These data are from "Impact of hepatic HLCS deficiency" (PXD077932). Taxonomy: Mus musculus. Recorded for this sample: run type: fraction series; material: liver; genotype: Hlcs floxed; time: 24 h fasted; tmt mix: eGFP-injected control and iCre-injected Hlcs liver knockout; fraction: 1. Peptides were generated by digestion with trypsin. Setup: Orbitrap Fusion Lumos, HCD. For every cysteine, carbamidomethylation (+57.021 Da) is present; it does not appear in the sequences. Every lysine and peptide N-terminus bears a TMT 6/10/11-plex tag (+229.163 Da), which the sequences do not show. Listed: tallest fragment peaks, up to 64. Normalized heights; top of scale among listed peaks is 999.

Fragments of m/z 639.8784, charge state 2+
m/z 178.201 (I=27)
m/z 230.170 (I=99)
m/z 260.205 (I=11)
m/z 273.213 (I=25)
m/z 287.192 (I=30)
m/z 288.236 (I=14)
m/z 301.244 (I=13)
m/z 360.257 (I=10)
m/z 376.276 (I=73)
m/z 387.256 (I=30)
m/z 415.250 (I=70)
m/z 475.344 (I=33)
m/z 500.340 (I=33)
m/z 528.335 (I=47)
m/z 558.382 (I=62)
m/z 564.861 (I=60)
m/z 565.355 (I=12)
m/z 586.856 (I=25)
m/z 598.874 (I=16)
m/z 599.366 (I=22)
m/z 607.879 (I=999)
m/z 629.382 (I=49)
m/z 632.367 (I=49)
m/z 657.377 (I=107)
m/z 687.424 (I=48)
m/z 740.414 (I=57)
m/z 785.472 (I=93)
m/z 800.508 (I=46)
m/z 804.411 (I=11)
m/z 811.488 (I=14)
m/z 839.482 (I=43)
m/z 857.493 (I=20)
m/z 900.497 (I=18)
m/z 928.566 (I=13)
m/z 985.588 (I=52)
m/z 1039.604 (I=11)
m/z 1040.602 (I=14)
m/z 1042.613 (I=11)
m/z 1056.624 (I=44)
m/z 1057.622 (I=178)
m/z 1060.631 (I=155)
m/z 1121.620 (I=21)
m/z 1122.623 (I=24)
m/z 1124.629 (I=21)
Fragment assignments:
* 376.276 = y1 +K
* 475.344 = y2 +V
* 287.192 = b1 +G
* 415.250 = b2 +Q
* 528.335 = b3 +L
* 657.377 = b4 +E
* 804.411 = b5 +M(ox)
* 558.382 = y3-CH4SO
* 687.424 = y4-CH4SO
* 800.508 = y5-CH4SO
* 928.566 = y6-CH4SO
* 740.414 = b5-CH4SO
* 839.482 = b6-CH4SO
* 387.256 = a2
* 500.340 = a3
* 629.382 = a4
* 607.879 = parent-CH4SO++
* 230.170 = whole tag
Putative peptide: GQLEM(ox)VK
Conf.: very high
Modified residues: oxidation on M5
Molecular formula: C50[13C]8H101N11[15N]2O16S
Error: +0.3 ppm
Intensity explained: 66%
Bonds covered: 6 of 6
Organism: Mus musculus
Measured neutral mass: 1277.742 Da
Order not shown by the fragments: none